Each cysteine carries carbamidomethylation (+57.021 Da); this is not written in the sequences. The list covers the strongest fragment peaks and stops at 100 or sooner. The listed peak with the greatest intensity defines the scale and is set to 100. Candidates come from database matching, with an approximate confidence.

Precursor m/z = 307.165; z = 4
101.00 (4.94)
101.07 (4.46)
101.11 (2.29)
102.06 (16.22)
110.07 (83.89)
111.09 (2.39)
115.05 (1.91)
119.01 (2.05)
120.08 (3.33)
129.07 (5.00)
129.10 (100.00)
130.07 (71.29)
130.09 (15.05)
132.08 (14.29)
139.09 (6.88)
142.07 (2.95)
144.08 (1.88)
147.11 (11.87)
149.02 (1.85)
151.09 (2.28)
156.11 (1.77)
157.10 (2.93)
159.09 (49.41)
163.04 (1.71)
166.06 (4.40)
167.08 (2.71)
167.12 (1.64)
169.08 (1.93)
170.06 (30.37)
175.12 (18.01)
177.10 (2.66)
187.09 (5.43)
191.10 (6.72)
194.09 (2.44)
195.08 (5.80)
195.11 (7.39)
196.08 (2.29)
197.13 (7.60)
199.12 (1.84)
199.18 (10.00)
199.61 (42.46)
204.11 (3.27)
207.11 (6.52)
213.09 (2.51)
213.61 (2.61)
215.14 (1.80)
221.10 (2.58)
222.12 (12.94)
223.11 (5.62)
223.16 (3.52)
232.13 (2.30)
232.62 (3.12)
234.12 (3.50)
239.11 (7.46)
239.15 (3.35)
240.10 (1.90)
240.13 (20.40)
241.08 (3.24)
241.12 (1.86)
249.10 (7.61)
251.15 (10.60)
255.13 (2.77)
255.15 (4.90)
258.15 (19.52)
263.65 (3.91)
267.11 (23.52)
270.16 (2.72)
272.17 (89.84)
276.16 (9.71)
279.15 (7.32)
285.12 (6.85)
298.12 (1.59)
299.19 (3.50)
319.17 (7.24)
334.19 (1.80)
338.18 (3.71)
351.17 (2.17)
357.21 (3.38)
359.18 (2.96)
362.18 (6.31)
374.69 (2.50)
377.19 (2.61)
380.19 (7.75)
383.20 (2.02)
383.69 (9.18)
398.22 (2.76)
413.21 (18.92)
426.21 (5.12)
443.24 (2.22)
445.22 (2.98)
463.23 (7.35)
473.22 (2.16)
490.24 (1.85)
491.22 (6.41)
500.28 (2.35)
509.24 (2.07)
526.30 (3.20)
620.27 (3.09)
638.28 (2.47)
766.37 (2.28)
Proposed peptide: QKWQELHEK (high)
PTMs: none
Molecular formula: C55H84N16O16
Theoretical neutral mass: 1224.6251 Da
Share of listed intensity explained: 44%
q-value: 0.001
From protein: Apolipoprotein A-I (APOA1, A0A9L0RR06)
Protein positions: 140-148
Organism: Equus caballus
Observed mass: 1224.631 Da
Residues whose order the peaks leave open: Q1-W3, Q4-E5
Annotated peaks:
ion	m/z
y1-H2O	129.10
immonium H	110.07
immonium W	159.09
b2-NH3	240.13
y2-H2O	258.15
y3	413.21
immonium E	102.06
y1-NH3	130.09
b3^2	222.12
y1	147.11
y2	276.16
y6-NH3^2	383.69
int(ELH)	380.19
y5-H2O^2	319.17
y3^2	207.11
int(ELH-H2O)	362.18
b3-NH3	426.21
a1	101.07
y4^2	263.65
b2-H2O	239.15
y4	526.30
b3-NH3^2	213.61
immonium K	101.11
y6-NH3	766.37
b3	443.24
int(ELHE)	509.24
y6-H2O^2	383.20

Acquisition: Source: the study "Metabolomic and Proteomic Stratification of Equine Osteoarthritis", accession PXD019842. Sample from Equus caballus. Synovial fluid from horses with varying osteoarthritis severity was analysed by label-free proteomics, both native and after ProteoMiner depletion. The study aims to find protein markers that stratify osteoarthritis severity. The proteins were cleaved with trypsin. These spectra were measured on Q Exactive.